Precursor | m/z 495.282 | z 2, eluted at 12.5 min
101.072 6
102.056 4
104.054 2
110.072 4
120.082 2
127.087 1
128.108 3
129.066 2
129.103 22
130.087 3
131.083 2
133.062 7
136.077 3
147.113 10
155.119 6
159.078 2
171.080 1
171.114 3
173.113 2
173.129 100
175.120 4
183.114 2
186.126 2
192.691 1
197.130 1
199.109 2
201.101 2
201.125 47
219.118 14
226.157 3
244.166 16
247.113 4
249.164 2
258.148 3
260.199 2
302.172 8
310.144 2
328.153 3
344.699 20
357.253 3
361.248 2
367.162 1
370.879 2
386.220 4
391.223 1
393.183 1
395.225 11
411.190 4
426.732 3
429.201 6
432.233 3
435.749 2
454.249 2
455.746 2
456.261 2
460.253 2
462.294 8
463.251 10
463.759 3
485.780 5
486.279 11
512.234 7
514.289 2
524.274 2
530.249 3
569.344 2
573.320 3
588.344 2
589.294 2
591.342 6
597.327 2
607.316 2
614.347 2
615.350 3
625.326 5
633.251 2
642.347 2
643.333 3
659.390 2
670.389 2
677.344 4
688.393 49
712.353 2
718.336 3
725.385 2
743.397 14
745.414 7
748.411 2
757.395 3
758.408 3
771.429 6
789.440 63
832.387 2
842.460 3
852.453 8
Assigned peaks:
- imm. E, 102.06
- y1-H2O+, 129.10
- y1-NH3+, 130.09
- y1+, 147.11
- TP-CO internal, 171.11
- a2+, 173.13
- b2-H2O+, 183.11
- TP internal, 199.11
- b2+, 201.13
- y2+, 260.20
- b3+, 302.17
- TPE-H2O internal, 310.14
- TPE internal, 328.15
- y6++, 344.70
- y3+, 361.25
- y7-H2O++, 386.22
- y7++, 395.23
- TPET internal, 429.20
- y8-H2O++, 435.75
- y4+, 462.29
- p-H2O++, 486.28
- y5-H2O+, 573.32
- y5+, 591.34
- y6-H2O+, 670.39
- y6+, 688.39
- b7-H2O+, 712.35
- y7-H2O+, 771.43
- y7+, 789.44
Peptide: TVTPETTIK (almost certain)
Modifications: none
Chemical formula: C43H76N10O16
Monoisotopic mass: 988.5441 Da
Bonds covered: 7 of 8
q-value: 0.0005
Neutral mass: 988.549 Da
Stretches of unproven order: T1-V2

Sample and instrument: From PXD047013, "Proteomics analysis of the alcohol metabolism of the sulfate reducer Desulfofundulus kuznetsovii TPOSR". Organism: Desulfofundulus sp. TPOSR. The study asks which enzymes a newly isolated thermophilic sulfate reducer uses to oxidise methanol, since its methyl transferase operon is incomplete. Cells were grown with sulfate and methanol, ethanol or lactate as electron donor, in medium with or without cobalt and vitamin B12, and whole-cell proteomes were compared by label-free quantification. Sample details: strain: TPOSR (DSM 110707); genome: GCF_011393055.1; material: cells; time: mid-exponential phase. Digested with trypsin. The instrument was Orbitrap Exploris 480, and the fragmentation method was HCD.